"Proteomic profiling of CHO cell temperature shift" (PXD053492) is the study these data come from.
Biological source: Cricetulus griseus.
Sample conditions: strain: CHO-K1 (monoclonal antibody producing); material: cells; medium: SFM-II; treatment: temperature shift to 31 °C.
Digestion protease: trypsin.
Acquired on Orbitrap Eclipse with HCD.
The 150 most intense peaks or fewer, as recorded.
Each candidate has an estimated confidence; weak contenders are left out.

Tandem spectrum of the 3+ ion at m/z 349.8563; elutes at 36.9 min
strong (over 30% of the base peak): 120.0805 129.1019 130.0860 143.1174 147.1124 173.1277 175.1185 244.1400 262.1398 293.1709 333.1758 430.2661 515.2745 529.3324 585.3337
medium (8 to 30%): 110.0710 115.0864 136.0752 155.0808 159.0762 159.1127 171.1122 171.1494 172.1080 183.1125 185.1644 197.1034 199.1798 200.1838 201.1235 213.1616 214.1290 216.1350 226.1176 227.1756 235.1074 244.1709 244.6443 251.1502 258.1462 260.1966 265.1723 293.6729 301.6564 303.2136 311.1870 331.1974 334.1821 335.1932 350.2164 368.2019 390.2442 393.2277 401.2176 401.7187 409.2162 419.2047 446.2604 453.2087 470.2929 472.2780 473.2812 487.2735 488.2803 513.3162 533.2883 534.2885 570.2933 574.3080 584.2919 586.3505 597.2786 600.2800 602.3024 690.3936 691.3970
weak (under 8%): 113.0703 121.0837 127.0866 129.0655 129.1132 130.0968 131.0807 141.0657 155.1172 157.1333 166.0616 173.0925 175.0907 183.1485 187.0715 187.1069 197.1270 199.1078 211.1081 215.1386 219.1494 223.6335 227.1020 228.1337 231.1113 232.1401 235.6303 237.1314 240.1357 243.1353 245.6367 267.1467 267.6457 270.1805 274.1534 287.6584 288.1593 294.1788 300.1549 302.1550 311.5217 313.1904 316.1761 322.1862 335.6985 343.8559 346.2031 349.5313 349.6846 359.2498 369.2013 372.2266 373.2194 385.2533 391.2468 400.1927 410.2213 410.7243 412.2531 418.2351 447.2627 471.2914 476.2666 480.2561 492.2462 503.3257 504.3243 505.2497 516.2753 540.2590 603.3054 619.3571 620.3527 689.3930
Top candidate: VQMRSDLAK
ID confidence: fair
Also possible: n/a
Peaks accounted for:
129.1019 → y(1)-H2O
129.1132 → R immonium
130.0860 → y(1)-NH3
147.1124 → y(1)
201.1235 → y(2)-NH3
211.1081 → b(2)-NH3
223.6335 → y(4)++
228.1337 → b(2)
258.1462 → y(5)-H2O++
267.1467 → y(5)++
301.6564 → b(5)++
302.1550 → b(5)++ 13C
343.8559 → precursor-H2O+++
401.7187 → y(7)-H2O++
446.2604 → y(4)
447.2627 → y(4) 13C
515.2745 → b(4)
516.2753 → b(4) 13C
533.2883 → y(5)
534.2885 → y(5) 13C
574.3080 → a(5)
584.2919 → b(5)-H2O
602.3024 → b(5)
603.3054 → b(5) 13C
689.3930 → y(6)
Another precursor seems to contribute: GLVVSPK (2+, m/z 350.22): b(2) 171.1122, b(3) 270.1805, y(3) 331.1974, y(4) 430.2661, y(5) 529.3324